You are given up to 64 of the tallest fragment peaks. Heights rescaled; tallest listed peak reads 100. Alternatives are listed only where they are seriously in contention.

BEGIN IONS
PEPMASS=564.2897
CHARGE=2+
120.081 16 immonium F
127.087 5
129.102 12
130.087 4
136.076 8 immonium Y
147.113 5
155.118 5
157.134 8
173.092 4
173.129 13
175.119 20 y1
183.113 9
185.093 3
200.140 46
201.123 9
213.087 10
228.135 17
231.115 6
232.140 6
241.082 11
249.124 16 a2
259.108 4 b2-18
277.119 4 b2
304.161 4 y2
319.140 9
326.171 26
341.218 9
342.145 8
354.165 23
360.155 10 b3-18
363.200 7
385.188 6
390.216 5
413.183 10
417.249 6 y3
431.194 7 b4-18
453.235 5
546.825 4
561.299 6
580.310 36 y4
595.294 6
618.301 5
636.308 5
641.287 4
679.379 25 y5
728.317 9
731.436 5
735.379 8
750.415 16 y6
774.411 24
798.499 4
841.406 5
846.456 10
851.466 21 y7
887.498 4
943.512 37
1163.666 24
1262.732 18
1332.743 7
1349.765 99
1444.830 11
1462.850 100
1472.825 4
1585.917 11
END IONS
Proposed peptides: {"EFTAVYIER": "almost certain"}
PTMs: none | Elemental formula: C52H78N12O16 | Monoisotopic mass: 1126.5659 Da | Precursor mass error: -0.9 ppm | Explained intensity: 22% | Cleavages seen: 7 of 8 | Observed mass: 1126.565 Da | Order not shown by the fragments: E1-F2

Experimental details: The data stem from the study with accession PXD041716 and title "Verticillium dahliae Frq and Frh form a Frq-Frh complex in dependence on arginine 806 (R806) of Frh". Sample: Verticillium dahliae JR2. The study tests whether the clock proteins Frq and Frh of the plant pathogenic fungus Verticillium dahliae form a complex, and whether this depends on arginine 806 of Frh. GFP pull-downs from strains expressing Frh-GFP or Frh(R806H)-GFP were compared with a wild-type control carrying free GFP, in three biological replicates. Conditions of this sample: strain: JR2; material: mycelium; medium: simulated xylem medium; time: 2 days; extract: GFP pull-down eluate. The protease here was trypsin. The mass spectrometer was Q Exactive HF. The peak lists were processed by MaxQuant, which moves fragments of known charge to their 1+ m/z.